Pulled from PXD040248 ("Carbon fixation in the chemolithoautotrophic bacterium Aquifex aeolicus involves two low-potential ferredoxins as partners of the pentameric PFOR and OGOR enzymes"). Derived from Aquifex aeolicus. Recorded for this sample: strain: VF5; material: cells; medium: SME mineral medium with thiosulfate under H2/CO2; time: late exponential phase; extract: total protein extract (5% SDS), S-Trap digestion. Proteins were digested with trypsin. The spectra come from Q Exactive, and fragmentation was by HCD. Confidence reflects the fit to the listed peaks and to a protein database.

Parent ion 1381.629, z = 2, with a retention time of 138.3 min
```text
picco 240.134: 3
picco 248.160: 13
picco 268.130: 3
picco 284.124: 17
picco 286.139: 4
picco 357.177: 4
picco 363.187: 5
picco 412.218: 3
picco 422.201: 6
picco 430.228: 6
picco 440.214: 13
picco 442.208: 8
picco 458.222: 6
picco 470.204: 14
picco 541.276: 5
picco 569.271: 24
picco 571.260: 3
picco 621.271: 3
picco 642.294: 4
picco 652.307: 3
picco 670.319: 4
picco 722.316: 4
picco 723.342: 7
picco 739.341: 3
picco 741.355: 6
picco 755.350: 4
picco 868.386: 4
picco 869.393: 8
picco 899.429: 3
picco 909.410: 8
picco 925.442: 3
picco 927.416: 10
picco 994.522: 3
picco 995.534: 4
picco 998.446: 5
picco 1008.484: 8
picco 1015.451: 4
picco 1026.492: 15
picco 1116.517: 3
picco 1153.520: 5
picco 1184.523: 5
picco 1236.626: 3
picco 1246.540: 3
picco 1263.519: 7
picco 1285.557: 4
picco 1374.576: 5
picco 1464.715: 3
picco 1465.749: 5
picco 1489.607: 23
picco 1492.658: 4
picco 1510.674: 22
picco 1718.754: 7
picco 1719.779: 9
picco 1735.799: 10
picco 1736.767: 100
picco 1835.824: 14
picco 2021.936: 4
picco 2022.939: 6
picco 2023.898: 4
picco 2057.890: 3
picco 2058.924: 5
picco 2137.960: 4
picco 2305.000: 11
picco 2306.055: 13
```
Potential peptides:
  EGVATPADWVPEPQTWEFTEEN[Deamidated]TK - very strong
Intensity explained: 69% | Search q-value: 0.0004 | Organism: Aquifex aeolicus | Measured neutral mass: 2761.243 Da | Order not shown by the fragments: E1-V3, P6-D8, P11-E12, P13-Q14, T23-K24
Assignments: 248.160: y2; 268.130: b3-H2O; 284.124: PAD internal; 286.139: b3; 357.177: b4; 363.187: y3; 430.228: a5; 440.214: b5-H2O; 458.222: b5; 470.204: PADW internal; 569.271: PADWV internal; 621.271: y5; 722.316: y6; 723.342: b8-H2O; 739.341: PEPQTW internal; 741.355: b8; 869.393: y7; 899.429: a9; 909.410: b9-H2O; 927.416: b9; 998.446: y8; 1008.484: b10-H2O; 1026.492: b10; 1184.523: y9; 1285.557: y10; 1492.658: y12-H2O; 1510.674: y12; 1718.754: y14-H2O; 1736.767: y14; 1835.824: y15; 2021.936: y16; 2022.939: b18-H2O; 2023.898: b18-NH3; 2305.000: y19